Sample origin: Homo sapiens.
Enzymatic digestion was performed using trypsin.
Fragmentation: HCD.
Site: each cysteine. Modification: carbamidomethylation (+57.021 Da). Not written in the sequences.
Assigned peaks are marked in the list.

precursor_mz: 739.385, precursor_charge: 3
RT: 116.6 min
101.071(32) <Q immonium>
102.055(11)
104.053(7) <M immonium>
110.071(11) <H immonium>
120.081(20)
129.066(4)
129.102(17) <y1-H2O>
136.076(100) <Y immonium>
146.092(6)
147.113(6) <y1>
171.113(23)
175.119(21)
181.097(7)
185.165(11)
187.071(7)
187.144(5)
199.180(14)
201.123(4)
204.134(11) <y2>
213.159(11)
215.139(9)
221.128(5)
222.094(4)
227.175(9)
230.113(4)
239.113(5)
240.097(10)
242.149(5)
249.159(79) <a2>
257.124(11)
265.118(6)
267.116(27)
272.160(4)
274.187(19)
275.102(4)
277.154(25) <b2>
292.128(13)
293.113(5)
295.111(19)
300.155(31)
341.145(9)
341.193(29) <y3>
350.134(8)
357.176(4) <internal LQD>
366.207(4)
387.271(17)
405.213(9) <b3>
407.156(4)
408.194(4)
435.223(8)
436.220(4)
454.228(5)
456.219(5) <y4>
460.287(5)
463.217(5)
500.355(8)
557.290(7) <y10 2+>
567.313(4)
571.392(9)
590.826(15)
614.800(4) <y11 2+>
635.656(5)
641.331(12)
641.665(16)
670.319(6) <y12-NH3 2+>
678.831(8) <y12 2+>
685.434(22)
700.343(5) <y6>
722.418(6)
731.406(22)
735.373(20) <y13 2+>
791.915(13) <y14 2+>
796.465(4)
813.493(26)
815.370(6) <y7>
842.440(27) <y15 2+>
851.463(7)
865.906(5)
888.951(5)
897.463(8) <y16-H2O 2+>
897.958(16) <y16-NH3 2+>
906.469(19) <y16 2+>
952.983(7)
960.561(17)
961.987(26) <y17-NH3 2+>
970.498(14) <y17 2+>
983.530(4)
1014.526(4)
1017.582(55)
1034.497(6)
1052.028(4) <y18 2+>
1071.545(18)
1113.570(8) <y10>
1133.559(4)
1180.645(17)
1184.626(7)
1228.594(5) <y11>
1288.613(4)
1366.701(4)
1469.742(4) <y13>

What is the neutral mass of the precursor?
2215.133 Da, the result of (m/z minus 1.00728) times 3.

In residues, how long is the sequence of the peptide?
Residue count: 19.

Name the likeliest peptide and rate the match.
{"LYQQTLLQDGLKDMLDHGK": "99%"}

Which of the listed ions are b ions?
b2 and b3.

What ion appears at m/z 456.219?
m/z 456.219: y4, the last 4 residues (DHGK), charge 1+.